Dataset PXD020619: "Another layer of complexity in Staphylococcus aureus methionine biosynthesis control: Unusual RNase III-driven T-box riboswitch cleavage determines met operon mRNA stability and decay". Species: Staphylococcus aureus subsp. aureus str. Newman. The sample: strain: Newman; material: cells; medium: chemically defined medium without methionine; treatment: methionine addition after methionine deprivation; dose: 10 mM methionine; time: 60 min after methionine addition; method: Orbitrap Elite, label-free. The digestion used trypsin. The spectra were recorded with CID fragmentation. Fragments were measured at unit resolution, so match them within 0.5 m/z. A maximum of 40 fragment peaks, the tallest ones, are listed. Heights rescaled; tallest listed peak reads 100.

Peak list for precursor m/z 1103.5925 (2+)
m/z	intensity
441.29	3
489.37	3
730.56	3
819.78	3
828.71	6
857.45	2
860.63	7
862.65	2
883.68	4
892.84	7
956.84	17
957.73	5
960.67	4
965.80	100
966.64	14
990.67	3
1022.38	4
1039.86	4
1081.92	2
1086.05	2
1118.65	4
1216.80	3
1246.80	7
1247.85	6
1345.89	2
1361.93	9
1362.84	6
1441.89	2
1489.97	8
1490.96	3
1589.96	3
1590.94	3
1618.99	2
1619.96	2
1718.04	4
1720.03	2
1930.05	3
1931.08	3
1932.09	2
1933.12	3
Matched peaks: 489.37 is y5; 730.56 is y7; 990.67 is y9; 1118.65 is y10; 1246.80 is y11; 1361.93 is y12; 1489.97 is y13; 1618.99 is y14; 1720.03 is y15; 860.63 is y15++; 1930.05 is y17; 965.80 is y17++; 1022.38 is y18++; 960.67 is b8; 1216.80 is b10; 1345.89 is b11; 1589.96 is b13; 1718.04 is b14; 956.84 is y17-H2O++; 828.71 is b7-NH3; 1247.85 is y11 13C; 1362.84 is y12 13C; 1490.96 is y13 13C; 1590.94 is b13 13C; 1619.96 is y14 13C; 1931.08 is y17 13C
ID: YIPLTEKDKQEMLQTIGAK [99%]
Modifications: none | Formula: C98H164N24O31S | Theoretical neutral mass: 2205.1715 Da | Precursor error: -0.5 ppm | Explained intensity: 79% | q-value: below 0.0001 | Protein: Probable glycine dehydrogenase (decarboxylating) subunit 1 (gcvPA, P64217) | Protein positions: 5-23 | Neutral mass: 2205.170 Da